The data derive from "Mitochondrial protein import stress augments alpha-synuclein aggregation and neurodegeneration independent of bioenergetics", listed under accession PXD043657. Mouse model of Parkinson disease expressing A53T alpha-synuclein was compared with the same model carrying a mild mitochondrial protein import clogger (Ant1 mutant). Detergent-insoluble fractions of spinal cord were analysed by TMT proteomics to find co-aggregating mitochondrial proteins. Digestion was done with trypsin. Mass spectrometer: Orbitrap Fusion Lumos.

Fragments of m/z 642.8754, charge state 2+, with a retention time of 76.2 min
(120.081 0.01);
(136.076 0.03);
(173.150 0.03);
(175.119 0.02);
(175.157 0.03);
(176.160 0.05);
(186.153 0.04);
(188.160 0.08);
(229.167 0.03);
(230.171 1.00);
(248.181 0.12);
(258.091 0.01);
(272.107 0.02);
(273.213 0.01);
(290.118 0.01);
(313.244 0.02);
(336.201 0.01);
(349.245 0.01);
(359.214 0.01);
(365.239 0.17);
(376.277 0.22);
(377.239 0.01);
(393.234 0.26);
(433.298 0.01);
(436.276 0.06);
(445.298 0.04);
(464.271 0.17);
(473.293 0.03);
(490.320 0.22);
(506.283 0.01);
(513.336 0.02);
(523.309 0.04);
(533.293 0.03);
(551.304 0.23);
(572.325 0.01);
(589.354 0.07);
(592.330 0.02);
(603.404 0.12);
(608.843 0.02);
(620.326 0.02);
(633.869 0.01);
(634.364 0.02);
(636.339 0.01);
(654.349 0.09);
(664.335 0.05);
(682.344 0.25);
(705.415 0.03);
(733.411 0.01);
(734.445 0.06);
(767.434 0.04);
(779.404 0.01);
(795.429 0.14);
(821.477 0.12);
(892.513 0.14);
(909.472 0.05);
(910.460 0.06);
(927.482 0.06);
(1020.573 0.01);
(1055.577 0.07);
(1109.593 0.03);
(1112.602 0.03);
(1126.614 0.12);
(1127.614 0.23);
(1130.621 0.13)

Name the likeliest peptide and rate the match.
[TMT6plex]-YASMINK[TMT6plex] [99%]

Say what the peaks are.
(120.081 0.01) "none";
(136.076 0.03) "Y immonium";
(173.150 0.03) "none";
(175.119 0.02) "none";
(175.157 0.03) "none";
(176.160 0.05) "none";
(186.153 0.04) "none";
(188.160 0.08) "none";
(229.167 0.03) "none";
(230.171 1.00) "intact tag";
(248.181 0.12) "none";
(258.091 0.01) "none";
(272.107 0.02) "ASM-18 internal";
(273.213 0.01) "none";
(290.118 0.01) "ASM internal";
(313.244 0.02) "none";
(336.201 0.01) "none";
(349.245 0.01) "none";
(359.214 0.01) "y4-17^2";
(365.239 0.17) "a1";
(376.277 0.22) "y1";
(377.239 0.01) "none";
(393.234 0.26) "b1";
(433.298 0.01) "none";
(436.276 0.06) "a2";
(445.298 0.04) "none";
(464.271 0.17) "b2";
(473.293 0.03) "y2-17";
(490.320 0.22) "y2";
(506.283 0.01) "none";
(513.336 0.02) "none";
(523.309 0.04) "a3";
(533.293 0.03) "b3-18";
(551.304 0.23) "b3";
(572.325 0.01) "none";
(589.354 0.07) "none";
(592.330 0.02) "none";
(603.404 0.12) "y3";
(608.843 0.02) "none";
(620.326 0.02) "none";
(633.869 0.01) "parent-18^2";
(634.364 0.02) "parent-17^2";
(636.339 0.01) "none";
(654.349 0.09) "a4";
(664.335 0.05) "b4-18";
(682.344 0.25) "b4";
(705.415 0.03) "none";
(733.411 0.01) "none";
(734.445 0.06) "y4";
(767.434 0.04) "a5";
(779.404 0.01) "none";
(795.429 0.14) "b5";
(821.477 0.12) "y5";
(892.513 0.14) "y6";
(909.472 0.05) "b6";
(910.460 0.06) "none";
(927.482 0.06) "none";
(1020.573 0.01) "none";
(1055.577 0.07) "none";
(1109.593 0.03) "none";
(1112.602 0.03) "none";
(1126.614 0.12) "none";
(1127.614 0.23) "none";
(1130.621 0.13) "none"

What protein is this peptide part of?
NADH dehydrogenase [ubiquinone] 1 alpha subcomplex subunit 3 (Ndufa3, Q9CQ91), residues 41 to 47.

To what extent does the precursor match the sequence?
theoretical_mz=642.8729; error=+3.8 ppm.